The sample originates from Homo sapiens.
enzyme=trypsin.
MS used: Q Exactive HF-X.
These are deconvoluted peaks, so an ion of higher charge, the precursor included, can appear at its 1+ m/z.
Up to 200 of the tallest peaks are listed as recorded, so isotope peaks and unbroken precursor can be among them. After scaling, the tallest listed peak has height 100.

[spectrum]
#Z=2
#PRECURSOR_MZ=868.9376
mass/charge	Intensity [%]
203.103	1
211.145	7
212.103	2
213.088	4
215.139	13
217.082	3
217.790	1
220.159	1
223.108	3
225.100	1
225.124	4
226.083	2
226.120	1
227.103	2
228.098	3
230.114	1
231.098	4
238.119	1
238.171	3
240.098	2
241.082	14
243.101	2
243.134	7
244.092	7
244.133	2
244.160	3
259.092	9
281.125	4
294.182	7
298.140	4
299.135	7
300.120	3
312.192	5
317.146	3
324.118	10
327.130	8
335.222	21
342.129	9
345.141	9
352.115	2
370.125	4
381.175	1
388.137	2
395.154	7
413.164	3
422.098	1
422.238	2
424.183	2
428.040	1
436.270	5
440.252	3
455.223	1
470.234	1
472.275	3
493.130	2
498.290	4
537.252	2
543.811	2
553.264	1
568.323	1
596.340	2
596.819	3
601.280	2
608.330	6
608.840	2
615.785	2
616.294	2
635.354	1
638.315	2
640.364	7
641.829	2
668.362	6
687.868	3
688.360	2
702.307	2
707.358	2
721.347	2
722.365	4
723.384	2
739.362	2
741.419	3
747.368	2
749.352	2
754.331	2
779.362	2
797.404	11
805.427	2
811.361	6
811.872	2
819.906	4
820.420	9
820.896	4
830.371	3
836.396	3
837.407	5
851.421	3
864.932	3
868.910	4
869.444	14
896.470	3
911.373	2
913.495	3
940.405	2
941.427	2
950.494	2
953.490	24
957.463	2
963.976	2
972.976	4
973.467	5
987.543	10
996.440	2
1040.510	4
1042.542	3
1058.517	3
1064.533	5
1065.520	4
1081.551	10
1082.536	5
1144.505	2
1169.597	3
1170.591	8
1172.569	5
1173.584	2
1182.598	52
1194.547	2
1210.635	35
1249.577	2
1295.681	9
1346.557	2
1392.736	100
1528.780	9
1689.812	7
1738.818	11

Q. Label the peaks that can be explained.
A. int(TT) (203.103), int(PI) (211.145), int(TQ-H2O) (212.103), int(IT) (215.139), y2-H2O (220.159), b3-H2O (226.083), int(TQ) (230.114), y2 (238.171), b3 (244.092), int(TPI-H2O) (294.182), int(TPI) (312.192), a4 (317.146), b4-H2O (327.130), y3 (335.222), b4 (345.141), b5-H2O (424.183), y4 (436.270), int(PITQ) (440.252), int(PITQGV) (596.340), b7-H2O (638.315), y6 (668.362), y13-H2O^2+ (687.868), y13-NH3^2+ (688.360), y7 (797.404), y8 (896.470), y9 (953.490), y10-NH3 (1064.533), y10 (1081.551), y11 (1182.598), y12 (1295.681), y13 (1392.736)

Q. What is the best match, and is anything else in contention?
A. ADGTPITQGVEMTTPSK[+4.0251] - 99%

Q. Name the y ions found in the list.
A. y2, y3, y4, y6, y7, y8, y9, y10, y11, y12 and y13.

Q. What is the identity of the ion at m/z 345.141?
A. The signal at m/z 345.141 is annotated b4: the first 4 residues (ADGT), charge 1+.